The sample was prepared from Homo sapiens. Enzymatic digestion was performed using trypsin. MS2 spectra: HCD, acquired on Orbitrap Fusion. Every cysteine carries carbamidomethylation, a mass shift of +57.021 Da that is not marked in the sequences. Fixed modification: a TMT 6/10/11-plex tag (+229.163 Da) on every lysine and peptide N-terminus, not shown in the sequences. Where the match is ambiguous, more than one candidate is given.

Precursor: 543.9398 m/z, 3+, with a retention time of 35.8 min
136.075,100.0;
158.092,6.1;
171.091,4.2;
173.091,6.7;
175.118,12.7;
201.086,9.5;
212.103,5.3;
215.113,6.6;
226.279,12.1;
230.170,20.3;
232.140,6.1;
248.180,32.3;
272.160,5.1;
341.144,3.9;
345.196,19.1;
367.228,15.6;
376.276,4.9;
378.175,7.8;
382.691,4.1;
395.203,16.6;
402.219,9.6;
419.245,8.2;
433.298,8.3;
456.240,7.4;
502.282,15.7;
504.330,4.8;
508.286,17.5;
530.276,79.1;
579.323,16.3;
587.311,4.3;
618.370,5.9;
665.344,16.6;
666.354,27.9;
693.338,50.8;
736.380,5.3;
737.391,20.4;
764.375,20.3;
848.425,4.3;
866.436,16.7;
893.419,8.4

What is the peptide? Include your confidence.
- N(deam)GQYAEASALYGR (99%)

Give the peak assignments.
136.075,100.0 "Y immonium";
158.092,6.1 "y1-NH3";
171.091,4.2 "?";
173.091,6.7 "internal AE-CO";
175.118,12.7 "y1";
201.086,9.5 "internal AE";
212.103,5.3 "?";
215.113,6.6 "y2-NH3";
226.279,12.1 "?";
230.170,20.3 "intact tag";
232.140,6.1 "y2";
248.180,32.3 "?";
272.160,5.1 "internal SAL";
341.144,3.9 "?";
345.196,19.1 "b1";
367.228,15.6 "?";
376.276,4.9 "?";
378.175,7.8 "y3-NH3";
382.691,4.1 "?";
395.203,16.6 "y3";
402.219,9.6 "b2";
419.245,8.2 "?";
433.298,8.3 "?";
456.240,7.4 "?";
502.282,15.7 "a3";
504.330,4.8 "?";
508.286,17.5 "y4";
530.276,79.1 "b3";
579.323,16.3 "y5";
587.311,4.3 "?";
618.370,5.9 "?";
665.344,16.6 "a4";
666.354,27.9 "y6";
693.338,50.8 "b4";
736.380,5.3 "a5";
737.391,20.4 "y7";
764.375,20.3 "b5";
848.425,4.3 "y8-H2O";
866.436,16.7 "y8";
893.419,8.4 "b6"